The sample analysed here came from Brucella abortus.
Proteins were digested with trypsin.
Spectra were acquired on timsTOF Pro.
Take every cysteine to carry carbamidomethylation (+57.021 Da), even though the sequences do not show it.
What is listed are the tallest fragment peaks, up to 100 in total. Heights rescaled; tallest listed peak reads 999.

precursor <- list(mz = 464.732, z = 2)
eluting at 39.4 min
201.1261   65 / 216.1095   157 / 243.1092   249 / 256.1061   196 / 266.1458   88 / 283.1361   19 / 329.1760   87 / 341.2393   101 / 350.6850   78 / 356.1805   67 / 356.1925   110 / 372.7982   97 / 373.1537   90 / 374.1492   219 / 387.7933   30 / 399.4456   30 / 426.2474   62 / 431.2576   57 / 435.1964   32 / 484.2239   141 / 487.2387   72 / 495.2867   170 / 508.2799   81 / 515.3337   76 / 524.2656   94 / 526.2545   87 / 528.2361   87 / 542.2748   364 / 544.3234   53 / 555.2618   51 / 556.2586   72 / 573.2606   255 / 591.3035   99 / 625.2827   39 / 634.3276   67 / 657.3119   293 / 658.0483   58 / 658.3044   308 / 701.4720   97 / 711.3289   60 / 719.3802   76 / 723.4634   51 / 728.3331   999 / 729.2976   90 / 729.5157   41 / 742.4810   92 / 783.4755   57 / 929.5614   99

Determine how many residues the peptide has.
8 residues.

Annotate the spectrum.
{"b2": 201.13, "y2": 243.11, "y3": 356.19, "internal-ADW": 373.15, "y4-H2O": 524.27, "y4": 542.27, "b5-H2O": 555.26, "b5": 573.26, "y5": 657.31, "y6": 728.33}

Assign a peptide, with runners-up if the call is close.
SLADWLSH 99%

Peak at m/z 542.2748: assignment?
Ion y4 is the peak at m/z 542.2748: the last 4 residues (WLSH), charge 1+.